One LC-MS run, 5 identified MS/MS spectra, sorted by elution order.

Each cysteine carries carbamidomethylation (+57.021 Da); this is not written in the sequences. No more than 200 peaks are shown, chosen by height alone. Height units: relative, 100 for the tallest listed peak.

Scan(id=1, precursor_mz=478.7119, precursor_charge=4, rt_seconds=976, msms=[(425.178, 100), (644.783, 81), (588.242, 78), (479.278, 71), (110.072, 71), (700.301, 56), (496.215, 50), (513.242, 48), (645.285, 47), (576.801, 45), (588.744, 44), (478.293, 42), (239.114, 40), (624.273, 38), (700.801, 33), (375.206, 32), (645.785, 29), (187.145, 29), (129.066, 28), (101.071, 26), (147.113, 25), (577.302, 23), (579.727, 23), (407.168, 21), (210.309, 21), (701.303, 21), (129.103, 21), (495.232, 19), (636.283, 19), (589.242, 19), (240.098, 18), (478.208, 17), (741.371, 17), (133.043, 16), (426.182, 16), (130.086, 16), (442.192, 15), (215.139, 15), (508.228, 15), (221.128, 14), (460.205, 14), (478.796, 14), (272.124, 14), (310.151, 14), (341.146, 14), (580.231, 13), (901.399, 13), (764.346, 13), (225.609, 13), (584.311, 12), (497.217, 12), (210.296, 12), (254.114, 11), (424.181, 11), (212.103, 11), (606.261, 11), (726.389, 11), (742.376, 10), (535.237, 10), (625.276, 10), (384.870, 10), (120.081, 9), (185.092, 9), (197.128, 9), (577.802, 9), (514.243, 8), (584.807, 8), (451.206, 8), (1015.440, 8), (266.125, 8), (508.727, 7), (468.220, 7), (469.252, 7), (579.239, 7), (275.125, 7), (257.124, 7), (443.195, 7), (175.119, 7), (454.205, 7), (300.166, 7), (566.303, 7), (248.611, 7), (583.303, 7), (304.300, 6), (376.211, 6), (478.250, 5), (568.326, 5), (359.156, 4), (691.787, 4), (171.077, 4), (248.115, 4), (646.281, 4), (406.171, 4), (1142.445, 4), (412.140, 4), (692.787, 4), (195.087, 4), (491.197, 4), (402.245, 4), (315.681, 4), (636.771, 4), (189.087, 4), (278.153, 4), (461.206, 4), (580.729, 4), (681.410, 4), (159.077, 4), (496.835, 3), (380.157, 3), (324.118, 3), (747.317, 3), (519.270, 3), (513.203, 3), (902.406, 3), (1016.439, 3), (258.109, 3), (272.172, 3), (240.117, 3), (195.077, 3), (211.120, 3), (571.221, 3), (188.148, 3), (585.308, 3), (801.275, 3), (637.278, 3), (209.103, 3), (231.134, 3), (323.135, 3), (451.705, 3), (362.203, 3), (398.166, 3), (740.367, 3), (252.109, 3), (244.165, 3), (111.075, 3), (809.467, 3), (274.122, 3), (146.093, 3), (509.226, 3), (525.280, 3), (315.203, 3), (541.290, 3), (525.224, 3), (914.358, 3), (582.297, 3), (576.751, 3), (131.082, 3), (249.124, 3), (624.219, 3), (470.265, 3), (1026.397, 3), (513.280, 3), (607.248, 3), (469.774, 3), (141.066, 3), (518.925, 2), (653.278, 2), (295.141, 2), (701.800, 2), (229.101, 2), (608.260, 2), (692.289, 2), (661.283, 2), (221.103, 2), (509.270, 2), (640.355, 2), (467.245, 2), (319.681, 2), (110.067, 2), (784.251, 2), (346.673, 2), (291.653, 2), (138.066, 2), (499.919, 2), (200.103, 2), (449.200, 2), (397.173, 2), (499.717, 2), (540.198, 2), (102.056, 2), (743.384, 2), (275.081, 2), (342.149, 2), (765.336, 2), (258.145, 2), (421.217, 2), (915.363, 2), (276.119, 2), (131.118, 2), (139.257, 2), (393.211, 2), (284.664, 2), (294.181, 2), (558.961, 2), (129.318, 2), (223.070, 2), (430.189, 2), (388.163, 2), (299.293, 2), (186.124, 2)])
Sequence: HTADAQLCNHQTCPMK
Match confidence: very high, 99%
Mods: only the fixed ones
Elemental formula: C76H122N26O26S3
Protein's organism: Homo sapiens
Neutral mass: 1910.818 Da
Ion assignments:
immonium Q	101.071
immonium H	110.072
immonium H iso1	111.075
y1-H2O	129.103
y1-NH3	130.086
immonium C(cam)	133.043
y1	147.113
int(AQ)	200.103
a2	211.120
b2-H2O	221.103
int(PM)	229.101
b2	239.114
b2 iso1	240.117
b5++	248.611
int(NH)	252.109
int(ADA)	258.109
int(HQ)	266.125
int(LC)	274.122
int(CN)	275.081
y2	278.153
b3	310.151
int(TADA)	359.156
y3	375.206
y3 iso1	376.211
int(LCN)	388.163
b4-H2O	407.168
int(CNH)	412.140
b4	425.178
b4 iso1	426.182
y10+++	430.189
b8++	449.200
y7++	451.206
y7++ iso1	451.705
a5	468.220
b5	496.215
b5 iso1	497.217
y8-NH3++	499.717
y8++	508.228
y8++ iso1	508.727
y8++ iso2	509.226
int(LCNH)	525.224
y4	535.237
int(CNHQ)	540.198
y9-H2O++	579.239
y9-NH3++	579.727
y9-NH3++ iso1	580.231
y9-NH3++ iso2	580.729
y9++	588.242
y9++ iso1	588.744
y9++ iso2	589.242
b6-H2O	606.261
b6-NH3	607.248
b6	624.273
b6 iso1	625.276
y5	636.283
y10++	644.783
y10++ iso1	645.285
y10++ iso2	645.785
y10++ iso3	646.281
y11-NH3++	700.301
y11-NH3++ iso1	700.801
y11-NH3++ iso2	701.303
y11-NH3++ iso3	701.800
y6-NH3	747.317
y6	764.346
y7	901.399
y7 iso1	902.406
y8	1015.440
y8 iso1	1016.439

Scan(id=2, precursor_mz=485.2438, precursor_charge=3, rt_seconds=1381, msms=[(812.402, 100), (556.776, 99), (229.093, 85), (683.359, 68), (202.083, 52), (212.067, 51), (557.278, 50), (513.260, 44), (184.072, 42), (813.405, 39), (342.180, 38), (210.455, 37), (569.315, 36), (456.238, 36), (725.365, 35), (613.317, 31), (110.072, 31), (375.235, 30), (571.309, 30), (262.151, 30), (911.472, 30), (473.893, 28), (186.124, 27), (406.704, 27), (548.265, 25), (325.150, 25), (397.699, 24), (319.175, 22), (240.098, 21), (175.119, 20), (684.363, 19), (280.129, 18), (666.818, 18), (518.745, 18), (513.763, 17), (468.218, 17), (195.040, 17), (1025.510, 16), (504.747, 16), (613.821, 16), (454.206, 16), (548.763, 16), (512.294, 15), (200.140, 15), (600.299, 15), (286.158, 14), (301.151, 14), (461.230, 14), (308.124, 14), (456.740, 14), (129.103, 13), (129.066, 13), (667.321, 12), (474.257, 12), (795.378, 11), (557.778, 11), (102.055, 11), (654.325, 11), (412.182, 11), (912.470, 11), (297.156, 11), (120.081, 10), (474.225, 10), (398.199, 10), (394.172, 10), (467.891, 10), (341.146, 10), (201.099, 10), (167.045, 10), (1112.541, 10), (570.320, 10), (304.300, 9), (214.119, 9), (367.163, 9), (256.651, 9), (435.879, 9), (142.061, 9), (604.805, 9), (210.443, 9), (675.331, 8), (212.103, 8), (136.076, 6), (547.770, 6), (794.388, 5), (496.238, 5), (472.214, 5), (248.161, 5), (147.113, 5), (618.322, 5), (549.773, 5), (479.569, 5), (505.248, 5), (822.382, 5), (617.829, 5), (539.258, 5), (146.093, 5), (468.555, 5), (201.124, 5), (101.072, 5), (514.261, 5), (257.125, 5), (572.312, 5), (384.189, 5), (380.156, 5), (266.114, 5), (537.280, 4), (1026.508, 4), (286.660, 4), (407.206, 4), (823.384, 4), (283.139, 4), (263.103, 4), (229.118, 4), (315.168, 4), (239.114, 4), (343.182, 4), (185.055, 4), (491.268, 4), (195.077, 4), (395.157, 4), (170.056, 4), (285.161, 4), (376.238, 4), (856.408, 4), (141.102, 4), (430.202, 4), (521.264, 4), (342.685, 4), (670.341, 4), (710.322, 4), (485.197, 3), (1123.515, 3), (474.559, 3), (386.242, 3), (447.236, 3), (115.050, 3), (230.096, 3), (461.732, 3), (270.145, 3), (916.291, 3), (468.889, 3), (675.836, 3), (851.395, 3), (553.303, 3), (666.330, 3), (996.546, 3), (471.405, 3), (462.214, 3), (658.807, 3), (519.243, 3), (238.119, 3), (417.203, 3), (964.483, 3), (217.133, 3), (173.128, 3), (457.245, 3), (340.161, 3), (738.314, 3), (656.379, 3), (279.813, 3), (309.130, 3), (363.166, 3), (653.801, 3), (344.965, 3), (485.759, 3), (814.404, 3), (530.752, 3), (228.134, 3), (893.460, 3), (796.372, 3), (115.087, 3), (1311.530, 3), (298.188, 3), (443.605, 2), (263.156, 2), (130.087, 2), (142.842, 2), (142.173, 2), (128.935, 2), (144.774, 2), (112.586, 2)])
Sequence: NNLSNVENGHLSR
Match confidence: very high, 99%
Mods: none
Elemental formula: C58H96N22O22
Protein's organism: Homo sapiens
Neutral mass: 1452.710 Da
Ion assignments:
immonium E	102.055
immonium H	110.072
int(LS-CO)	173.128
y1	175.119
int(SN-H2O)	184.072
int(NV-CO)	186.124
int(NL-CO)	200.140
a2	201.099
int(LS)	201.124
int(SN)	202.083
b2-NH3	212.067
int(NV)	214.119
int(NL)	228.134
b2	229.093
int(VE)	229.118
b2 iso1	230.096
y4++	256.651
y2	262.151
y2 iso1	263.156
int(SNV-H2O)	283.139
y5++	285.161
int(NLS-H2O)	297.156
int(SNV)	301.151
int(NGH)	309.130
int(NLS)	315.168
b3-NH3	325.150
b3	342.180
b3 iso1	343.182
y3	375.235
y3 iso1	376.238
y7-H2O++	397.699
y7-H2O++ iso1	398.199
y7++	406.704
y7++ iso1	407.206
b4-NH3	412.182
y8-H2O++	447.236
y8++	456.238
y8++ iso1	456.740
y8++ iso2	457.245
precursor-NH3+++	479.569
y9-NH3++	504.747
y9-NH3++ iso1	505.248
y4	512.294
y9++	513.260
y9++ iso1	513.763
y9++ iso2	514.261
y10-H2O++	547.770
y10-NH3++	548.265
y10-NH3++ iso1	548.763
y10++	556.776
y10++ iso1	557.278
y10++ iso2	557.778
y5	569.315
y5 iso1	570.320
y11-NH3++	604.805
y11++	613.317
y11++ iso1	613.821
y6-NH3	666.330
y12++	670.341
y6	683.359
y6 iso1	684.363
y7-H2O	794.388
y7-NH3	795.378
y7	812.402
y7 iso1	813.405
y7 iso2	814.404
y8-H2O	893.460
y8	911.472
y8 iso1	912.470
y9	1025.510
y9 iso1	1026.508
y10	1112.541

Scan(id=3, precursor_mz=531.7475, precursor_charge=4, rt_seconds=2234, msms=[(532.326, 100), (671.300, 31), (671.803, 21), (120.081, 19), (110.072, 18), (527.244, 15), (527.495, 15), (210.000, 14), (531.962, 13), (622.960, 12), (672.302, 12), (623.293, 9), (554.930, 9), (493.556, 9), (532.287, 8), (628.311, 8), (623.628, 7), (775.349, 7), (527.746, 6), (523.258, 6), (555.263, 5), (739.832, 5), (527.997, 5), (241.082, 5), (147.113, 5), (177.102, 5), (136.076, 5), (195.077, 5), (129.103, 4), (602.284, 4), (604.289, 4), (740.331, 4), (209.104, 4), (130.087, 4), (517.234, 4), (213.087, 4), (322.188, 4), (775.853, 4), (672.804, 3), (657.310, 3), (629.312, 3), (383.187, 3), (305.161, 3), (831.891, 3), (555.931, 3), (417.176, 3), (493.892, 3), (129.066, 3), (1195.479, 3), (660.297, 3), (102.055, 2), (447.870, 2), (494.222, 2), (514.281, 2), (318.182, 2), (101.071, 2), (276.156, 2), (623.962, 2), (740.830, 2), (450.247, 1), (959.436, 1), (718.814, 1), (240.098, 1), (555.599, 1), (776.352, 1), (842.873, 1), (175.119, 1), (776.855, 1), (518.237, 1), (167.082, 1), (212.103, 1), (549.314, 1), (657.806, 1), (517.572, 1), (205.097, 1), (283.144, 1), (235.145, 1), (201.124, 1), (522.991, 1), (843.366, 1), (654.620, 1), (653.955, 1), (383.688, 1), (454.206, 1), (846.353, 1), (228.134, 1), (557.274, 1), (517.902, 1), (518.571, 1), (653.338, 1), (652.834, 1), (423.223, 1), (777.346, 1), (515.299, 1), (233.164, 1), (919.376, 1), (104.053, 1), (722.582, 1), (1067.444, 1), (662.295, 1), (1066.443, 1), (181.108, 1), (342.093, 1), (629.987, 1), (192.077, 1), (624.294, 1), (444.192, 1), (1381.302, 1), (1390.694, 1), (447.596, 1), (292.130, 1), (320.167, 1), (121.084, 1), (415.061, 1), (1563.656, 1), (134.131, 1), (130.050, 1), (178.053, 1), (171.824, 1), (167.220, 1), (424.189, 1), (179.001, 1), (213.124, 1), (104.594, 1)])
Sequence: QEGFLAHPSRTEGCMFEK
Match confidence: high, 90%
Mods: only the fixed ones
Elemental formula: C91H138N26O29S2
Protein's organism: Homo sapiens
Neutral mass: 2122.961 Da
Ion assignments:
a1	101.071
immonium E	102.055
immonium M	104.053
immonium H	110.072
immonium F	120.081
immonium F iso1	121.084
y1-H2O	129.103
y1-NH3	130.087
y1	147.113
int(GF-CO)	177.102
int(AH-CO)	181.108
int(GF)	205.097
int(AH)	209.104
b2-H2O	240.098
b2-NH3	241.082
y2	276.156
int(GFL)	318.182
int(LAH)	322.188
b7-H2O++	383.187
b7-H2O++ iso1	383.688
y3	423.223
b4-H2O	444.192
y11+++	447.870
y12+++	493.556
y12+++ iso1	493.892
y12+++ iso2	494.222
y13+++	517.234
y13+++ iso1	517.572
y13+++ iso2	517.902
y13+++ iso3	518.237
precursor-H2O++++	527.244
precursor-NH3++++	527.495
precursor-NH3++++ iso1	527.746
precursor-NH3++++ iso2	527.997
y14+++	554.930
y14+++ iso1	555.263
y14+++ iso2	555.599
b5-H2O	557.274
y16+++	622.960
y16+++ iso1	623.293
y16+++ iso2	623.628
y16+++ iso3	623.962
b6-H2O	628.311
b6-H2O iso1	629.312
y11-H2O++	662.295
y11++	671.300
y11++ iso1	671.803
y11++ iso2	672.302
y11++ iso3	672.804
y12++	739.832
y12++ iso1	740.331
y12++ iso2	740.830
y13++	775.349
y13++ iso1	775.853
y13++ iso2	776.352
y13++ iso3	776.855
b14-NH3++	777.346
y14++	831.891
b15-NH3++	842.873

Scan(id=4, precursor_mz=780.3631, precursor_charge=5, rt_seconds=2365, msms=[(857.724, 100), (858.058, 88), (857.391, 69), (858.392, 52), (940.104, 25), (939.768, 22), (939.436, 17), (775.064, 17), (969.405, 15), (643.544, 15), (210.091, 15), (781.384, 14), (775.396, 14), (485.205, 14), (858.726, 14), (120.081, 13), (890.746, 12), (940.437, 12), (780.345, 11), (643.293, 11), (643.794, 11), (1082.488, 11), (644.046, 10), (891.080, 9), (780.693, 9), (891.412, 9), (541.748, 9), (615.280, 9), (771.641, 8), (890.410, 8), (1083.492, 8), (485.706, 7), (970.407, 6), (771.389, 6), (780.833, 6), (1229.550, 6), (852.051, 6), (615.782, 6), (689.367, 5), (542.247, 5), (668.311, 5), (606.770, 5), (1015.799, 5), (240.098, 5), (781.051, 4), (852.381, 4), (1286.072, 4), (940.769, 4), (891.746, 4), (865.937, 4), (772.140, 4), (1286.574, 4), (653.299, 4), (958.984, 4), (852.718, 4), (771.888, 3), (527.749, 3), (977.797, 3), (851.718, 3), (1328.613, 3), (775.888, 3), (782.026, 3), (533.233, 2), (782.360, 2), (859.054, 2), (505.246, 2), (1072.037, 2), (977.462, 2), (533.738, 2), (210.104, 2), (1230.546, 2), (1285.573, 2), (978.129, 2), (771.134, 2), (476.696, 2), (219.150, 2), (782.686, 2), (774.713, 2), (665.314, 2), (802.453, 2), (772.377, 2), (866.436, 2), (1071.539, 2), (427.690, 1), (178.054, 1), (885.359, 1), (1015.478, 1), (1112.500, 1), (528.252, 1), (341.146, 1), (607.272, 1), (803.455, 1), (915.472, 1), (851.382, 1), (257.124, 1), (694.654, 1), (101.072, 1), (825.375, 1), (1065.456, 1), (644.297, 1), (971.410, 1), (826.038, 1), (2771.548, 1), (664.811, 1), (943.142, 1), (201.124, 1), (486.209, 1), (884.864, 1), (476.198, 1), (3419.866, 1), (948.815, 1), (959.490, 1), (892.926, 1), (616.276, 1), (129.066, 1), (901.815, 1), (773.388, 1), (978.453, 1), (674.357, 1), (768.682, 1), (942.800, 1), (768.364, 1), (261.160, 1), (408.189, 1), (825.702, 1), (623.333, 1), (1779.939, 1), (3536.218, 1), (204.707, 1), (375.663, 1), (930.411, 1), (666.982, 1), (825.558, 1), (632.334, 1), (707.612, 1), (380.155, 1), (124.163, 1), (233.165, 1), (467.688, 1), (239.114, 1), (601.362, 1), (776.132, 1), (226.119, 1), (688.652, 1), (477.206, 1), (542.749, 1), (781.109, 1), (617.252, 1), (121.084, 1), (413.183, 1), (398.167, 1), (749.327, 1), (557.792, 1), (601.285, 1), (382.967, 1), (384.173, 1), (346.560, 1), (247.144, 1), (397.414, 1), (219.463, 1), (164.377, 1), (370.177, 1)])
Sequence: AGSHTAQNSDIFVPESDRSDYNCTGGTEVLANSNRK
Match confidence: high, 90%
Mods: only the fixed ones
Elemental formula: C159H249N51O62S
Protein's organism: Homo sapiens
Neutral mass: 3896.779 Da
Ion assignments:
a2	101.072
immonium F	120.081
immonium F iso1	121.084
b2	129.066
int(FV-CO)	219.150
int(IF-CO)	233.165
int(HT)	239.114
int(FV)	247.144
int(IF)	261.160
b8-NH3++	375.663
b8++	384.173
b9++	427.690
b10-H2O++	476.198
b10-NH3++	476.696
b10++	485.205
b10++ iso1	485.706
b10++ iso2	486.209
b11-NH3++	533.233
b11-NH3++ iso1	533.738
b11++	541.748
b11++ iso1	542.247
b11++ iso2	542.749
y10-NH3++	557.792
b12-NH3++	606.770
b12-NH3++ iso1	607.272
b12++	615.280
b12++ iso1	615.782
y12++	623.333
b7	653.299
b13++	664.811
b13++ iso1	665.314
y6	689.367
b8-H2O	749.327
y21+++	782.026
y21+++ iso1	782.360
y7	802.453
y7 iso1	803.455
y23+++	857.391
y23+++ iso1	857.724
y23+++ iso2	858.058
y23+++ iso3	858.392
y24+++	890.410
y24+++ iso1	890.746
y24+++ iso2	891.080
y24+++ iso3	891.412
y25+++	939.436
y25+++ iso1	939.768
y25+++ iso2	940.104
y25+++ iso3	940.437
b10	969.405
b10 iso1	970.407
b10 iso2	971.410
y27+++	1015.478
b11-NH3	1065.456
b11	1082.488
b11 iso1	1083.492
b12	1229.550
b12 iso1	1230.546
y23++	1285.573
y23++ iso1	1286.072
y23++ iso2	1286.574
b13	1328.613

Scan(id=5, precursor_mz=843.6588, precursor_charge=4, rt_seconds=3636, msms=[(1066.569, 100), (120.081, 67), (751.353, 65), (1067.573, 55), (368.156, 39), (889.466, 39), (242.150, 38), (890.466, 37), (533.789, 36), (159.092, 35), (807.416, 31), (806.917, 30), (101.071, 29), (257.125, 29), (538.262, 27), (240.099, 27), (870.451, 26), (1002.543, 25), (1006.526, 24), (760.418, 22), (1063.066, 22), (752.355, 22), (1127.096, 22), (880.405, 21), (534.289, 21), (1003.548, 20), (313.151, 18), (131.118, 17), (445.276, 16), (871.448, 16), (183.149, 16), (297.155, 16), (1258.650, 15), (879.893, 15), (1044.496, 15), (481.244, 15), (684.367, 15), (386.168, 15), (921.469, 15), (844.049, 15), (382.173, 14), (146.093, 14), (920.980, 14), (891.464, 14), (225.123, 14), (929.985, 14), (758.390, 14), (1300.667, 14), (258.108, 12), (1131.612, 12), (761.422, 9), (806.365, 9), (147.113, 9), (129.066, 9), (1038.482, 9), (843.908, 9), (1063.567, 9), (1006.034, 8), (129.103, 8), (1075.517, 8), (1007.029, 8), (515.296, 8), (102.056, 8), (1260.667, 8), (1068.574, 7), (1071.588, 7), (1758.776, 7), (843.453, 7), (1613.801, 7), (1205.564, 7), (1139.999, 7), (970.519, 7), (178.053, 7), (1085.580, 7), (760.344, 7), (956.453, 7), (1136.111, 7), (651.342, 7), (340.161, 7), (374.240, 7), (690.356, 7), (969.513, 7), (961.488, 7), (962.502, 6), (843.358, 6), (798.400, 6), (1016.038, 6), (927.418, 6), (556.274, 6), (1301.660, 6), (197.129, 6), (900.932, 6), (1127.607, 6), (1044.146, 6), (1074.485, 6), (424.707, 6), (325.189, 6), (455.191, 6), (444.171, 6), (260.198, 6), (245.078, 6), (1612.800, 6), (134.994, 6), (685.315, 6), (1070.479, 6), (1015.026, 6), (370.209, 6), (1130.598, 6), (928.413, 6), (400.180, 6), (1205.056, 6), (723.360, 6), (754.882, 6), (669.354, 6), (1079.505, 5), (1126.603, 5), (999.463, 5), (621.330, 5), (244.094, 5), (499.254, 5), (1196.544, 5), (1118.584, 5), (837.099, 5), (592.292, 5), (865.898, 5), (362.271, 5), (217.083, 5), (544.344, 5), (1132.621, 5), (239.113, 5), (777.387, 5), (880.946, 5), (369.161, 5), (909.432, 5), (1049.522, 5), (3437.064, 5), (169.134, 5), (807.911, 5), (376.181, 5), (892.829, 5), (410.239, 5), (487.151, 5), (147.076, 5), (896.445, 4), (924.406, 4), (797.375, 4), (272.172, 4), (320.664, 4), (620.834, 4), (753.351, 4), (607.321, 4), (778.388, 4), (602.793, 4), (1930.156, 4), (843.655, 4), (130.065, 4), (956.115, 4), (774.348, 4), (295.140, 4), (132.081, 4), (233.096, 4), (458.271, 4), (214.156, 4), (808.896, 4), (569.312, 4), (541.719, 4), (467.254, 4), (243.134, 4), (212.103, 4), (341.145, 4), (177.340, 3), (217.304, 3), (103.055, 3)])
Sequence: LQQGEEPWKQEEEFPSQSFPVWTADHLK with an M+1 precursor
Match confidence: high, 90%
Mods: none
Elemental formula: C154H220N38O48
Protein's organism: Homo sapiens
Neutral mass: 3370.606 Da (M+1 peak)
Ion assignments:
immonium Q	101.071
immonium E	102.056
immonium F	120.081
y1-H2O	129.103
y1	147.113
immonium W	159.092
a2	214.156
b2-NH3	225.123
b2	242.150
y2	260.198
int(PSQ-H2O)	295.140
int(PSQ)	313.151
b3	370.209
int(PSQS)	400.180
int(QGEE)	444.171
y9++	533.789
y9++ iso1	534.289
b5-H2O	538.262
b5	556.274
y10++	607.321
y6	684.367
b6	685.315
y13++	758.390
b13-H2O++	797.375
y14-NH3++	798.400
b13++	806.365
y14++	806.917
y14++ iso1	807.416
y14++ iso2	807.911
y7	870.451
y7 iso1	871.448
b14++	879.893
y8	969.513
y8 iso1	970.519
y9	1066.569
y9 iso1	1067.573
y9 iso2	1068.574
b18-H2O++	1070.479
b27+++	1075.517
b18++	1079.505
y11	1300.667
y11 iso1	1301.660
y14	1612.800
y14 iso1	1613.801
b14	1758.776

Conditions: The sample was obtained from Homo sapiens. Recorded for this sample: strain: U2OS; material: cells; method: Q Exactive HF; fraction: F3. Digest: trypsin. Dissociation method: HCD.